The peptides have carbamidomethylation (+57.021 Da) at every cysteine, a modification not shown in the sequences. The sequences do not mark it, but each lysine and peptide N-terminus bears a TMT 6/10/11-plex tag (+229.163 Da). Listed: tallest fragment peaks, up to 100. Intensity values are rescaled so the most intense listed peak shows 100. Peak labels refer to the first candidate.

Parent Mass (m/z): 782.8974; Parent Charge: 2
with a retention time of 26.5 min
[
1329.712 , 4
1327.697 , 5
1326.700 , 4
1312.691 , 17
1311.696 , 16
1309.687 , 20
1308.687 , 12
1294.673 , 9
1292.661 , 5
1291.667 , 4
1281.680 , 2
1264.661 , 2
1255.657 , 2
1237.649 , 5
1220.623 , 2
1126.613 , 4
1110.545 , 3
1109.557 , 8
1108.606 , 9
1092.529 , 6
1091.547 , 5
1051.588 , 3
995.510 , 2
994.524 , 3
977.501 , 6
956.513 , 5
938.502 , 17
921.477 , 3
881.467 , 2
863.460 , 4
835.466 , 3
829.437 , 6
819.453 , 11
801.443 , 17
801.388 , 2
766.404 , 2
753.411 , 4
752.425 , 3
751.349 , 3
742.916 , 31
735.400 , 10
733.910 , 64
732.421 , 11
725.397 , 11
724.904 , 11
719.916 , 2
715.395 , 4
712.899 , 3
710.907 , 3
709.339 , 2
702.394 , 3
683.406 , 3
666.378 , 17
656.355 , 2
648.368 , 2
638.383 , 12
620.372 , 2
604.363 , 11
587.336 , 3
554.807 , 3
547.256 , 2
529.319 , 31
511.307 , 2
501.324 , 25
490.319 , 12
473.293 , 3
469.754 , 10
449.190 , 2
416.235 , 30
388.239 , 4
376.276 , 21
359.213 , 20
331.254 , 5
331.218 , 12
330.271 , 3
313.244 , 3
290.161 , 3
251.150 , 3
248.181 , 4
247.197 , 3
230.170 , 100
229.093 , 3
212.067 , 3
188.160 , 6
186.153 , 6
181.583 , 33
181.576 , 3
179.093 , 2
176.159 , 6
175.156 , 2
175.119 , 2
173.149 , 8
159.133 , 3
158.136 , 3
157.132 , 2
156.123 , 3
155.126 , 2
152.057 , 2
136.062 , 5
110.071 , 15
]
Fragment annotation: 376.276: y1 +K | 490.319: y2 +N | 604.363: y3 +N | 732.421: y4 +Q | 359.213: b1 +E | 416.235: b2 +G | 529.319: b3 +L | 666.378: b4 +H | 473.293: y2-17 | 587.336: y3-17 | 715.395: y4-17 | 801.443: y5-98 | 938.502: y6-98 | 469.754: y6-98^2 | 1051.588: y7-98 | 1108.606: y8-98 | 554.807: y8-98^2 | 511.307: b3-18 | 648.368: b4-18 | 735.400: b5-98 | 863.460: b6-98 | 977.501: b7-98 | 1091.547: b8-98 | 331.218: a1 | 388.239: a2 | 501.324: a3 | 638.383: a4 | 733.910: precursor-98^2 | 229.093: internal NN | 251.150: internal LH | 110.071: imm H | 230.170: whole tag
Putative peptide: EGLHS[+79.9663]QNNK
P(correct): 0.99
Mods: phosphorylation on S5; Calculated monoisotopic mass: 1563.7812 Da; Matched intensity: 57%; Bond coverage: 8 of 8; Taxon: Plasmodium falciparum; Precursor neutral mass: 1563.780 Da; Stretches of unproven order: none

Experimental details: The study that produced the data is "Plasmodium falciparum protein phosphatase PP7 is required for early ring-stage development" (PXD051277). This sample is of Plasmodium falciparum 3D7 origin. The sample: strain: 3D7 DiCre PP7-HA:loxP; material: schizonts (saponin-lysed parasite pellet); medium: RPMI 1640 with Albumax II in human erythrocytes; extract: SMOAC phosphopeptide enrichment, basic reversed-phase fractionation; tmt channels: vehicle (DMSO) vs rapamycin-induced PP7 disruption, 5 each; fraction: fraction 4. Digestion protease: trypsin. Instrument used: Orbitrap Eclipse. Fragmentation used: HCD.